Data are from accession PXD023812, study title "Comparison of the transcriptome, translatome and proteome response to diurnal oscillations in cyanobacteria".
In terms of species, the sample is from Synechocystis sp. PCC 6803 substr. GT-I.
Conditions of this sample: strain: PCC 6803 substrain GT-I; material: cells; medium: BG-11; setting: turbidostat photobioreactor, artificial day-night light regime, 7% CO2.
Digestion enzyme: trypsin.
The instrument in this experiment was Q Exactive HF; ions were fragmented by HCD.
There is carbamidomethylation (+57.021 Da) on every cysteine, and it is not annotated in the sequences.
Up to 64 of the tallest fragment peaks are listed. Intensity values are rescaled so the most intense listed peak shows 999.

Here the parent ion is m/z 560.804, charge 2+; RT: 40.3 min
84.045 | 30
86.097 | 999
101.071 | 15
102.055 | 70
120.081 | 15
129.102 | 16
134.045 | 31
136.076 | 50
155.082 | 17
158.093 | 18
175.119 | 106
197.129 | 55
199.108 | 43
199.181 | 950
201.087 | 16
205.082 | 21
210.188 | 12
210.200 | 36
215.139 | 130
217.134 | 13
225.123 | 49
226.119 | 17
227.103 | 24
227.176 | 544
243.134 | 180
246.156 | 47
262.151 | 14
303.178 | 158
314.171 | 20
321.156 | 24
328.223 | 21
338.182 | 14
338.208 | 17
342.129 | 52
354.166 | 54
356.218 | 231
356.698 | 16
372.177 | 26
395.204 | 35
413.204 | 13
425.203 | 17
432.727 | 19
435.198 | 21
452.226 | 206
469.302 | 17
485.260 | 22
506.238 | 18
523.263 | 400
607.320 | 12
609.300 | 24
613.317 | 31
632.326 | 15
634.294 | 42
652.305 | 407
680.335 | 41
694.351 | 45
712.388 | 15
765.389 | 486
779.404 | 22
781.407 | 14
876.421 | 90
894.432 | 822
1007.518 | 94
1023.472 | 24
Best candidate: LLELEAGGYR
Confidence: almost certain
Mods: none
Elemental formula: C50H81N13O16
Monoisotopic mass: 1119.5924 Da
Backbone bonds with an ion: 9 of 9
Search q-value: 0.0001
Protein: Formate-dependent phosphoribosylglycinamide formyltransferase (purT, Q55336)
Location: 87-96
Taxon: Synechocystis sp.
Identified fragments:
ion	m/z
y1	175.12
y2	338.18
y3	395.20
y4	452.23
y5	523.26
y6	652.31
y7	765.39
y8	894.43
y9	1007.52
b2	227.18
b3	356.22
b4	469.30
y1-NH3	158.09
y2-NH3	321.16
y4-NH3	435.20
y5-NH3	506.24
y6-H2O	634.29
y8-H2O	876.42
b3-H2O	338.21
a2	199.18
a3	328.22
int EA	201.09
int LE-CO	215.14
int LE-H2O	225.12
int LE	243.13
int LEA	314.17
int ELE-H2O	354.17
int ELE	372.18
int LELE	485.26
E-H2O immonium	84.05
L/I immonium	86.10
E immonium	102.06
Y immonium	136.08